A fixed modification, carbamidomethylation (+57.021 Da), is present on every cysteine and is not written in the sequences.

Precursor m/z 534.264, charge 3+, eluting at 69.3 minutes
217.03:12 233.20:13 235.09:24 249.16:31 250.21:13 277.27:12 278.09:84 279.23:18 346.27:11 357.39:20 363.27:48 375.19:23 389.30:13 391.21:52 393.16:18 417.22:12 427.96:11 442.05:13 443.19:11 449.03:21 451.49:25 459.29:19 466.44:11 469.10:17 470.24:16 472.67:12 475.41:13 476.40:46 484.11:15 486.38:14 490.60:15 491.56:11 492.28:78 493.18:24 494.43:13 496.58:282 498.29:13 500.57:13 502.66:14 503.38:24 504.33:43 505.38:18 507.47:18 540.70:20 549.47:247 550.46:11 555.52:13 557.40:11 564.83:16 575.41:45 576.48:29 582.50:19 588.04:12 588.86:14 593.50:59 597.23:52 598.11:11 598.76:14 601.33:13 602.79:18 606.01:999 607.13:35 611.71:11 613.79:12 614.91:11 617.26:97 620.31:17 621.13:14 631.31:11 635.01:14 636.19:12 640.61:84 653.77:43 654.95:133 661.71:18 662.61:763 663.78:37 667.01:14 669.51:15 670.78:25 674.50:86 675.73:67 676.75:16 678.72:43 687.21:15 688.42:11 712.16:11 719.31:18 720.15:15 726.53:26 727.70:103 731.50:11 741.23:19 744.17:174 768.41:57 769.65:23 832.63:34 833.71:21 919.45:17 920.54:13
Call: GGYLLNSKGERFME
Est. probability: 99%
Modified residues: none | Molecular formula: C70H109N19O22S | Theoretical neutral mass: 1599.7715 Da | Bonds covered: 8 of 13 | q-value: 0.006 | Species: Schizosaccharomyces pombe | Observed mass: 1599.770 Da
Peak labels:
mz,ion
768.41,y6
449.03,y7++
492.28,y8++
549.47,y9++
606.01,y10++
662.61,y11++
744.17,y12++
496.58,y12+++
278.09,b3
391.21,b4
504.33,b5
727.70,b13++
505.38,b5 M+1

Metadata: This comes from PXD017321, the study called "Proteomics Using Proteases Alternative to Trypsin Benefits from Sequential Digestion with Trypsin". The specimen is from Schizosaccharomyces pombe OY26. Experimental condition: strain: oy26; material: whole cell lysate; extract: in-gel digest with GluC. Enzyme: Glu-C. Mass spectrometer: LTQ Orbitrap Elite. Fragmentation method: CID. Fragment m/z values are accurate only to about 0.5.